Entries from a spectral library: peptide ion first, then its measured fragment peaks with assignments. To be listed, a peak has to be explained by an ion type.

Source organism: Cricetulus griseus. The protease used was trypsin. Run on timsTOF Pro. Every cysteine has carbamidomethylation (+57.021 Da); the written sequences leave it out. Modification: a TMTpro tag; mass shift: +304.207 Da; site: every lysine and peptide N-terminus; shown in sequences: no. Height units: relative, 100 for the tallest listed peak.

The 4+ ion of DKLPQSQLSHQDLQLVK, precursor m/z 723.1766
(1986.089 : 100) (b12);
(110.072 : 83) (immonium H);
(1405.828 : 48) (b7);
(1518.904 : 35) (b8);
(1605.937 : 35) (b9);
(663.471 : 28) (y3);
(2227.207 : 24) (b14);
(483.315 : 23) (b3++);
(550.385 : 21) (y2);
(1277.769 : 20) (b6);
(451.318 : 19) (y1);
(791.525 : 19) (y4);
(1871.056 : 19) (b11);
(1724.984 : 17) (b10-H2O);
(1190.730 : 15) (b5);
(305.212 : 12) (tag ion);
(1587.942 : 12) (b9-H2O);
(1377.836 : 11) (a7);
(700.394 : 10) (b13+++)
Est. probability: 99%